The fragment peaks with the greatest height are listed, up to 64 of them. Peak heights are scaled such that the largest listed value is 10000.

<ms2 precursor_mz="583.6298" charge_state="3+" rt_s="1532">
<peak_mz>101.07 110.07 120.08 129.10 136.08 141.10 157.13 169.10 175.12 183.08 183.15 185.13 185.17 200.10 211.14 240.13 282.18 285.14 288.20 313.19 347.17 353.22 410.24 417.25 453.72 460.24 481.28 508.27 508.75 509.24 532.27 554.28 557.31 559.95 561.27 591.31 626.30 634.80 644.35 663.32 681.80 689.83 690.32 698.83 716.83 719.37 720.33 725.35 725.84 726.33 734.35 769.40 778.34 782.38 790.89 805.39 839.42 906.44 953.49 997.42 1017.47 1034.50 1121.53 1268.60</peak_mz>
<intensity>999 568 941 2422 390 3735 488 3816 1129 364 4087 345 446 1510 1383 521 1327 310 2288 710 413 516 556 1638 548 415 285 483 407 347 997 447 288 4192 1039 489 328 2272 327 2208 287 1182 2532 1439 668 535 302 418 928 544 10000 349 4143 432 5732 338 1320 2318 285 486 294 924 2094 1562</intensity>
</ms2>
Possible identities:
1) APIAQFSQKDMDELR - 0.50
2) APIAQFSQKDMDEIR - 0.50
Observed mass: 1747.868 Da
Ion assignments under the best match:
y1 175.12
y2 288.20
y3 417.25
y4 532.27
y5 663.32
y6 778.34
y7 906.44
y7^2 453.72
y8 1034.50
y9 1121.53
y9^2 561.27
y10 1268.60
y10^2 634.80
y11^2 698.83
y12^2 734.35
y13^2 790.89
y14^2 839.42
y14^3 559.95
b2 169.10
b3 282.18
b4 353.22
b5 481.28
y8-17 1017.47
y11-18^2 689.83
y11-17^2 690.32
y12-18^2 725.35
y12-17^2 725.84
y13-17^2 782.38
a2 141.10
internal IA-28 157.13
internal PI-28 183.15
internal IA 185.13
internal AQ 200.10
internal PI 211.14
internal IAQ 313.19
internal AQF 347.17
internal PIAQ 410.24
internal PIAQF 557.31
Imm-Q 101.07
Imm-F 120.08

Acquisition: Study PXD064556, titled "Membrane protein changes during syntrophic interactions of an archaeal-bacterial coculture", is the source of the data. Species listed for the study: Nitratidesulfovibrio vulgaris str. Hildenborough and Methanococcus maripaludis S2. The proteins were cleaved with trypsin. The measurements used Orbitrap Exploris 480 as the mass spectrometer and HCD for fragmentation.